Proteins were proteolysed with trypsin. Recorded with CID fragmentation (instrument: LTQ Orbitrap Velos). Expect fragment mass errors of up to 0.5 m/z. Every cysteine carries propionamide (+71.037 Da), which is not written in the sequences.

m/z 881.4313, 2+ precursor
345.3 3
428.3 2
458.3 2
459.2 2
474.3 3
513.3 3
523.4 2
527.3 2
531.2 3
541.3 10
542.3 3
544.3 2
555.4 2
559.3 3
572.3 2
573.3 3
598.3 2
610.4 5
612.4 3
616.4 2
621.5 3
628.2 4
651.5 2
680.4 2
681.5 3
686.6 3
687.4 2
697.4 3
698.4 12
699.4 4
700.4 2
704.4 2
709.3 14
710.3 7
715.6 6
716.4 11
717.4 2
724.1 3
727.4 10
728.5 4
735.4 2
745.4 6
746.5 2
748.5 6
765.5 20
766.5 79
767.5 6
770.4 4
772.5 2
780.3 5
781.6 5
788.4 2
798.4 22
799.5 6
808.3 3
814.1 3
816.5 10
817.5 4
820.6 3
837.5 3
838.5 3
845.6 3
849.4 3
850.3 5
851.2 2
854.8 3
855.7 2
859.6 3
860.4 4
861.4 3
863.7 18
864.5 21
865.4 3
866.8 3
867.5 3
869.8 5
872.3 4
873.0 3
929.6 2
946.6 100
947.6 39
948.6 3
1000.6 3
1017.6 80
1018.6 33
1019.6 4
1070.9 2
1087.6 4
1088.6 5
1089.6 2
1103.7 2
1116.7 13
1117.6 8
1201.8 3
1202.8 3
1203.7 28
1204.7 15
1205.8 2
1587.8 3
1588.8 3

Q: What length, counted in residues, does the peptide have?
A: 16 residues in total.

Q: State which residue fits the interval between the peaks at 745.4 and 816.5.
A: For a gap of 71.1, the match is alanine (A), with residue mass 71.0.

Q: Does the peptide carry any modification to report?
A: No, nothing to report.

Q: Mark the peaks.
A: 474.3 y4 | 621.5 y5 | 735.4 y6 | 946.6 y8 | 1017.6 y9 | 1116.7 y10 | 1203.7 y11 | 559.3 b5 | 745.4 b7 | 816.5 b8 | 1587.8 b15 | 929.6 y8-NH3 | 1000.6 y9-NH3 | 541.3 b5-H2O | 727.4 b7-H2O | 798.4 b8-H2O | 542.3 b5-H2O iso1 | 728.5 b7-H2O iso1 | 746.5 b7 iso1 | 799.5 b8-H2O iso1 | 817.5 b8 iso1 | 947.6 y8 iso1 | 1018.6 y9 iso1 | 1117.6 y10 iso1 | 1204.7 y11 iso1 | 1588.8 b15 iso1

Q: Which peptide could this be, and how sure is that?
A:
  SIDGWSVAPNNFEGIR: 99%